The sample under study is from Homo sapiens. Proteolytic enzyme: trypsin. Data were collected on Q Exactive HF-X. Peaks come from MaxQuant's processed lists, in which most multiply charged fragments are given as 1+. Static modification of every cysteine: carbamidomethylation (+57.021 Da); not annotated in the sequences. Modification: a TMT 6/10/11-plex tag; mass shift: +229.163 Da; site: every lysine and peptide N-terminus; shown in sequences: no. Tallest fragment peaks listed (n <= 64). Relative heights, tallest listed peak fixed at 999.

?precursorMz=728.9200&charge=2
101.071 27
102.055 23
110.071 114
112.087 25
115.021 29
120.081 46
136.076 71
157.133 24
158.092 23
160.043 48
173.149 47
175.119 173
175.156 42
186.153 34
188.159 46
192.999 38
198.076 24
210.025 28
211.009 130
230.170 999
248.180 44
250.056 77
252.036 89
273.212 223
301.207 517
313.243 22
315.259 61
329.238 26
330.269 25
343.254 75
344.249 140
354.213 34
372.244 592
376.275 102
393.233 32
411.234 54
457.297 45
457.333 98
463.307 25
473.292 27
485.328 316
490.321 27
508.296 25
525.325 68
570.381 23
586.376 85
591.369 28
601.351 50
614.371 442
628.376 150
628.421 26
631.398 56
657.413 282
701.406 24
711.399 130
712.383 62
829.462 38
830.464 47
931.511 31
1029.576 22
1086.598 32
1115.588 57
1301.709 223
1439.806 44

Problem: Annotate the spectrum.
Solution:
y1 175.12
y6 628.38
b1 343.25
b2 457.30
b3 570.38
b4 657.41
b6 829.46
b8 1029.58
b9 1086.60
y1-17 158.09
y3-17 354.21
y4-17 411.23
a1 315.26
imm(R-17) 112.09
cleaved tag 230.17

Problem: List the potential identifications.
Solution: {"LNLSGDTVGPVR": "secure, 99%"}

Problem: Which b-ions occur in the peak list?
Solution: b1, b2, b3, b4, b6, b8 and b9.

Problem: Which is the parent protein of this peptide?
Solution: F-box/LRR-repeat protein 8 (FBXL8, Q96CD0), residues 282 to 293.

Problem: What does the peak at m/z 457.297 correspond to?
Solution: The ion at m/z 457.297 is b2, corresponding to the first 2 residues (LN), charge 1+.